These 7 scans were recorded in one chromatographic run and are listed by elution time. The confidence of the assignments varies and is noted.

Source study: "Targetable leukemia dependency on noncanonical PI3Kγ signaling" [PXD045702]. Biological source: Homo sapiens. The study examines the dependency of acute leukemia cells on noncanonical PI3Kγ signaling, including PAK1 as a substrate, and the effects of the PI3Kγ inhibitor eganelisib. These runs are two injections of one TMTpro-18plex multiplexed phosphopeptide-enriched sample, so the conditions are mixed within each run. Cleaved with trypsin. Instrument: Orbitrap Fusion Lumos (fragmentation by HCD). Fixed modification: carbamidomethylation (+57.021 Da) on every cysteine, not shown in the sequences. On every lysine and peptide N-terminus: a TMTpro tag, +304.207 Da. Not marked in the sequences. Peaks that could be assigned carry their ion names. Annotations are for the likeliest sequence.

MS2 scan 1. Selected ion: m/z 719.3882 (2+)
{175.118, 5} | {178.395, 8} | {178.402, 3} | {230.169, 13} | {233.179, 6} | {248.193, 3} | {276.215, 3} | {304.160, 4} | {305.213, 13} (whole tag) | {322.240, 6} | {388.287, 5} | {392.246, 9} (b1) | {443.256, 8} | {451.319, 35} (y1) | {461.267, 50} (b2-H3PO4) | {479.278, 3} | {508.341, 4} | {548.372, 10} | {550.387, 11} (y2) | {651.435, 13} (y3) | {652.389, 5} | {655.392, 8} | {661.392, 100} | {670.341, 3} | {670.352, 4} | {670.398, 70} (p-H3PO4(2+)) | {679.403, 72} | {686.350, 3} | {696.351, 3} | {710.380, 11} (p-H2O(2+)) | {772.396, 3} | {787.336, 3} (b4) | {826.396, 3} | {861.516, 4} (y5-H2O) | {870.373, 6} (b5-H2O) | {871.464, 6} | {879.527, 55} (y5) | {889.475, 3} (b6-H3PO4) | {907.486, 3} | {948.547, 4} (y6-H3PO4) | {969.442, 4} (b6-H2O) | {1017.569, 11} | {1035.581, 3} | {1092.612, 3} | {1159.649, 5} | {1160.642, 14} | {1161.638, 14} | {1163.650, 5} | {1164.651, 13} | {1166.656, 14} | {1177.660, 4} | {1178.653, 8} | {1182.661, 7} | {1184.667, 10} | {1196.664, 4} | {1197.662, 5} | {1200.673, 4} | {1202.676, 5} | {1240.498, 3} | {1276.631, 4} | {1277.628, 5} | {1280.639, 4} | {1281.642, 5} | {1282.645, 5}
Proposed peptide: SS[Phospho]PMTVK, secure, 99%

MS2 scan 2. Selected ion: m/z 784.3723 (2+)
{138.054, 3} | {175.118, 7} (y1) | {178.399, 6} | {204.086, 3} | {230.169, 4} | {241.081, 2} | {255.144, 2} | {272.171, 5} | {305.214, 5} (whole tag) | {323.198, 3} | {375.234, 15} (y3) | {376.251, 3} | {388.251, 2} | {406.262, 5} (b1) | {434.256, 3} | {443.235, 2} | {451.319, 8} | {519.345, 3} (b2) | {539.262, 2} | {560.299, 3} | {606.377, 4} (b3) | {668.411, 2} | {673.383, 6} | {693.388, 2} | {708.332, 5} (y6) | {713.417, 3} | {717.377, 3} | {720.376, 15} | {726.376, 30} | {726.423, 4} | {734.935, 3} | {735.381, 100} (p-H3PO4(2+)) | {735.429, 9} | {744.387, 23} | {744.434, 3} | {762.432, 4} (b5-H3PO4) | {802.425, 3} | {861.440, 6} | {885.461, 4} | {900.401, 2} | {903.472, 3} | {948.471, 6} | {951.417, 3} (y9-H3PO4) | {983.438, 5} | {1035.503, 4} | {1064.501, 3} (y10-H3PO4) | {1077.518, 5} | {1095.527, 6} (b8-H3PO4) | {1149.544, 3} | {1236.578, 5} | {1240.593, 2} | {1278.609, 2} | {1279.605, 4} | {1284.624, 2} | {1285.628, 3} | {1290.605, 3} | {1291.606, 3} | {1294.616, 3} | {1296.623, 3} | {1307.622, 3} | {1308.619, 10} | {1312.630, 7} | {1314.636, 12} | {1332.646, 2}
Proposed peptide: TLSSS[Phospho]SMDLSR, uncertain, 55%; alternatively TLSS[Phospho]SSMDLSR, uncertain, 40%
The site of the modification is ambiguous.

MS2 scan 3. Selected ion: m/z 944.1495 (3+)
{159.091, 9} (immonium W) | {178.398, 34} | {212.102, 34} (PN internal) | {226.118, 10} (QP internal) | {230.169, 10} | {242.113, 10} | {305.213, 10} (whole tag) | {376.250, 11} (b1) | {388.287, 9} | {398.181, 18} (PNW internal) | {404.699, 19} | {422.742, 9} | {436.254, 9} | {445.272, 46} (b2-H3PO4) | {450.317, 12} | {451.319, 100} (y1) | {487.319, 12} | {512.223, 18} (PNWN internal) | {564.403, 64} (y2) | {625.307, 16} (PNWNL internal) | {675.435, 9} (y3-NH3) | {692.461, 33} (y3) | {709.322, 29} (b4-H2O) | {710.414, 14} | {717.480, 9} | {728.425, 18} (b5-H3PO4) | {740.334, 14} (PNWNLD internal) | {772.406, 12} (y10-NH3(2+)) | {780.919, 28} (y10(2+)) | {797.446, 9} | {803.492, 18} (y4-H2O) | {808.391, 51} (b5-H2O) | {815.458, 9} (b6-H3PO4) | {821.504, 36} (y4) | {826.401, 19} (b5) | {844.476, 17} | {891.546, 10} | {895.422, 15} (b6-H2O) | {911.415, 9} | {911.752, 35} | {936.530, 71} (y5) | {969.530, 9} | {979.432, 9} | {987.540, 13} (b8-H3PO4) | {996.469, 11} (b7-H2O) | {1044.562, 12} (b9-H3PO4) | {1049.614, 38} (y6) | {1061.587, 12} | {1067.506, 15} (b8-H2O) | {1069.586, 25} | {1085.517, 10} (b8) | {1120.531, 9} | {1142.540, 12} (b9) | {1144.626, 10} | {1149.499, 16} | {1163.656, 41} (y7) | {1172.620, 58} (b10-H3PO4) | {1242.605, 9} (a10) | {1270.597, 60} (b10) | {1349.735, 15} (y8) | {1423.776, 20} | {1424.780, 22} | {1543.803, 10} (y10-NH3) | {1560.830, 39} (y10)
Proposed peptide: AS[Phospho]PSVSTAGQPNWNLDEQLK, secure, 99%

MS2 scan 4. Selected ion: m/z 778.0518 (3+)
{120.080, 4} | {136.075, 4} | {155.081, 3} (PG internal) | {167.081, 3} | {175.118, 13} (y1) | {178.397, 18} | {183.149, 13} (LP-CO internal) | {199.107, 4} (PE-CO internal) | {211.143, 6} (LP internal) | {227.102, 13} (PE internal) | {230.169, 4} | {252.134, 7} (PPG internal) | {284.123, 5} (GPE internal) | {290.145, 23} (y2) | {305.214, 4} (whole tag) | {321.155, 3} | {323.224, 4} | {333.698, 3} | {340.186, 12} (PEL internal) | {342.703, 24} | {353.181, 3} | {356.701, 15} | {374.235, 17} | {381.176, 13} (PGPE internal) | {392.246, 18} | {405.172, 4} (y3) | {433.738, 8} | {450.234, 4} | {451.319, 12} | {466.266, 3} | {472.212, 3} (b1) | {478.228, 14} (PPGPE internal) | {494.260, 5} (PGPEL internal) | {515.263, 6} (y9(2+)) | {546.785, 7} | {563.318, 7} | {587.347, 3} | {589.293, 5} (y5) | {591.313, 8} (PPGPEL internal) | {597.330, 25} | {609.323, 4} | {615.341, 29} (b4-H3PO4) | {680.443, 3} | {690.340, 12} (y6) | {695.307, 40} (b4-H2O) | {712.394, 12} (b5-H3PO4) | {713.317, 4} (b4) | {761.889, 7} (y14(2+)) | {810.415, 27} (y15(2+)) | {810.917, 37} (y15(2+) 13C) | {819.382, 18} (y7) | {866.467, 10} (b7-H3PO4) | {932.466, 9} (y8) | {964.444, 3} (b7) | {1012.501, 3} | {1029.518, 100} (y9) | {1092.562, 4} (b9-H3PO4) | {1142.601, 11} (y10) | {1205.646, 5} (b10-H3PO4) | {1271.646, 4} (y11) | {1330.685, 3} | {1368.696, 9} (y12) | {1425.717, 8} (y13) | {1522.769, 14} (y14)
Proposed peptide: S[Phospho]PGSPPGPELPIETALDDR, probable, 95%

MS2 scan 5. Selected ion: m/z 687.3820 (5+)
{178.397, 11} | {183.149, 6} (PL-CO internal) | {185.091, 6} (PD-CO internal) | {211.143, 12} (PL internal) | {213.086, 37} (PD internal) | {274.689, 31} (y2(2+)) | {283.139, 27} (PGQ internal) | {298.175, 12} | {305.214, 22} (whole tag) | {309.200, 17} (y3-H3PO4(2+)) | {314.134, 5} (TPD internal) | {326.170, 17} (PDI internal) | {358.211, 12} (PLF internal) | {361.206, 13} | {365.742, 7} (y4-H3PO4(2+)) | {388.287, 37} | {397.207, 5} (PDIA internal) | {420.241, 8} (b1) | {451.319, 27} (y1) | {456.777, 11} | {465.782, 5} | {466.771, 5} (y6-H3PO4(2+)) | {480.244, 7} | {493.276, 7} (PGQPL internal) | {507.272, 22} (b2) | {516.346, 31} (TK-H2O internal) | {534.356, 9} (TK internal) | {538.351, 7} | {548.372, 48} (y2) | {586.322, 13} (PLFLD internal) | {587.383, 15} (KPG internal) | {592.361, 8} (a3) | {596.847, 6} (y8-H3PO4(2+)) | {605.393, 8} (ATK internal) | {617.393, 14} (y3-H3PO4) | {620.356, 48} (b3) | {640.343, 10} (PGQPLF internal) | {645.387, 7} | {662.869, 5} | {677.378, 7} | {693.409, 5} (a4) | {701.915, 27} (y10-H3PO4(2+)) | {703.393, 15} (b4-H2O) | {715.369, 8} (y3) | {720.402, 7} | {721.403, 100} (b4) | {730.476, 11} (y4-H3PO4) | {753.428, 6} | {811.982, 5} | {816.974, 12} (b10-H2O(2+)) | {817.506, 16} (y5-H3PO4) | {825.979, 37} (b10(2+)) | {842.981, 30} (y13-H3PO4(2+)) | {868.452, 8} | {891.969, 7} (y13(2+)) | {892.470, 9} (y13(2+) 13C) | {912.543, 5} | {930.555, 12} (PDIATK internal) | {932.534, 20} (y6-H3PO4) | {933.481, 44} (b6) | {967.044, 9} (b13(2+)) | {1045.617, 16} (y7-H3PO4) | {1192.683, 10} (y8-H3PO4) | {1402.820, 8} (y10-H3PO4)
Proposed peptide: DSITPDIATKPGQPLFLDSIS[Phospho]PK, secure, 99%

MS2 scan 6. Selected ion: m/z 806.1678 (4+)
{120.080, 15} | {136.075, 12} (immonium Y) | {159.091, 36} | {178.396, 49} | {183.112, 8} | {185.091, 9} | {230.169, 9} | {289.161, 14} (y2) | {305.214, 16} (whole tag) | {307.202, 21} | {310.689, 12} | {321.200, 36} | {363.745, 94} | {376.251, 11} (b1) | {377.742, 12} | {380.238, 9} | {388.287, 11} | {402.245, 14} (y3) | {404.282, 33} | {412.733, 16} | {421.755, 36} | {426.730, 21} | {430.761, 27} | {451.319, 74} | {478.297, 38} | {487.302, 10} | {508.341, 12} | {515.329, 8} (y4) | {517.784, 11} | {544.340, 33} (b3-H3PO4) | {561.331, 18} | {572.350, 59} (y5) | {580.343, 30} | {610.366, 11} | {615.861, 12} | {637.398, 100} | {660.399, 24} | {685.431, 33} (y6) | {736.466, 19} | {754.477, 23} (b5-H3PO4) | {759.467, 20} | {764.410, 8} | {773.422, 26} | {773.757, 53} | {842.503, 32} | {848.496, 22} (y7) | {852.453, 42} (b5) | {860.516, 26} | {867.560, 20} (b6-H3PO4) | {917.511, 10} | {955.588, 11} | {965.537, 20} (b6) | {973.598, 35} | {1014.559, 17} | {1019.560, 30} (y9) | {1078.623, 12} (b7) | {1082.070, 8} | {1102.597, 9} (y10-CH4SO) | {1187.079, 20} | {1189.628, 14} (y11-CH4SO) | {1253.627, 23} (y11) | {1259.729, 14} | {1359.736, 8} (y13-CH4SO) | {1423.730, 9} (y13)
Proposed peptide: AVS[Phospho]PLLLTTTNSSEGLSM[Oxidation]GNYIGLINR, secure, 99%

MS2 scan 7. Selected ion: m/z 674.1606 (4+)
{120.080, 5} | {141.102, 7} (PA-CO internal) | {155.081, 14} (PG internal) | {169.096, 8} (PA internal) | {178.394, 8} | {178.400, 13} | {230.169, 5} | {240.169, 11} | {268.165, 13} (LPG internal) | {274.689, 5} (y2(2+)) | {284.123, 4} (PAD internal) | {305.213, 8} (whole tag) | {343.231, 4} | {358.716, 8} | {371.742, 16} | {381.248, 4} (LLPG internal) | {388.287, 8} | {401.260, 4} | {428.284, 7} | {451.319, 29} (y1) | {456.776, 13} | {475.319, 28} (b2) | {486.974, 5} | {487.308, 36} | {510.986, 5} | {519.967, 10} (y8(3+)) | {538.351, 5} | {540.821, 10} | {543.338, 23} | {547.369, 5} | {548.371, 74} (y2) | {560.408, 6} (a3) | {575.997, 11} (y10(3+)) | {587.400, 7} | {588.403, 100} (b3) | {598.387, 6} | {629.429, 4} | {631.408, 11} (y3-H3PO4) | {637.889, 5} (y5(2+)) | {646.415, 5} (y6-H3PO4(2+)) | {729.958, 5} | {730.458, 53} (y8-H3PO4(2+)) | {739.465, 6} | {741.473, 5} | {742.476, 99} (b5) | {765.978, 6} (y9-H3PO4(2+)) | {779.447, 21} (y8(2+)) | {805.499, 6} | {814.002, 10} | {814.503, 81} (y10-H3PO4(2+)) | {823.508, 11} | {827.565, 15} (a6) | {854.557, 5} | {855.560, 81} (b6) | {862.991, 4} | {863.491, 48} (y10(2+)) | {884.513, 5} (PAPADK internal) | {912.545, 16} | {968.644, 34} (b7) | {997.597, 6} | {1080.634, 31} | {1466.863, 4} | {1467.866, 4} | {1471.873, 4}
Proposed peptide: GLLPGLLPAPADKLT[Phospho]PK, secure, 99%